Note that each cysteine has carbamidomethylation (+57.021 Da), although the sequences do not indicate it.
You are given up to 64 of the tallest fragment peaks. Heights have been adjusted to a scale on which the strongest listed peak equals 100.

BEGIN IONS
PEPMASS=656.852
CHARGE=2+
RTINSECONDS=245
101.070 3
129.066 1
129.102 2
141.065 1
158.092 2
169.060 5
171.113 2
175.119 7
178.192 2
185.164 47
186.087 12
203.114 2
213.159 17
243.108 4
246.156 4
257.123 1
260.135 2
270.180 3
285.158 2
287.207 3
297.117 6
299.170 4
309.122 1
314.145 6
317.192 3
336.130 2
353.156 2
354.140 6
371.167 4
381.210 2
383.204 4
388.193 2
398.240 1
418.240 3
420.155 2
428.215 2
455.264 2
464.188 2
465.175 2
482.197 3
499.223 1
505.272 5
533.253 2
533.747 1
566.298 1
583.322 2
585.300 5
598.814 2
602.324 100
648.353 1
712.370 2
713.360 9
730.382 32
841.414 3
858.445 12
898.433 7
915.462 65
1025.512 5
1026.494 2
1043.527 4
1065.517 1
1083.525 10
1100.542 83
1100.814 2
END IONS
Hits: {"VIGQGQQPSTAAR": 0.99}
PTMs: none
Calculated monoisotopic mass: 1311.6895 Da
Matched intensity: 88%
Backbone bonds with an ion: 11 of 12
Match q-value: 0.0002
Precursor neutral mass: 1311.689 Da
Order not fixed by the main ion series: V1-I2
Fragment annotation:
175.12  y1
246.16  y2
317.19  y3
418.24  y4
505.27  y5
602.32  y6
730.38  y7
858.45  y8
915.46  y9
1043.53  y10
1100.54  y11
213.16  b2
270.18  b3
398.24  b4
455.26  b5
583.32  b6
158.09  y1-NH3
585.30  y6-NH3
712.37  y7-H2O
713.36  y7-NH3
841.41  y8-NH3
898.43  y9-NH3
1025.51  y10-H2O
1026.49  y10-NH3
1083.53  y11-NH3
381.21  b4-NH3
185.16  a2
171.11  int(IG)
186.09  int(GQ)
243.11  int(GQG)
257.12  int(QQ)
299.17  int(IGQ)
314.15  int(QGQ)
371.17  int(GQGQ)
428.22  int(PSTAA)
101.07  imm. Q

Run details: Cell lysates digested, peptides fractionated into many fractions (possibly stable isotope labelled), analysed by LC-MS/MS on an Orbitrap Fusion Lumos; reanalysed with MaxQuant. Sample conditions: material: cells. Protein cleavage by trypsin. Instrument: Orbitrap Fusion Lumos.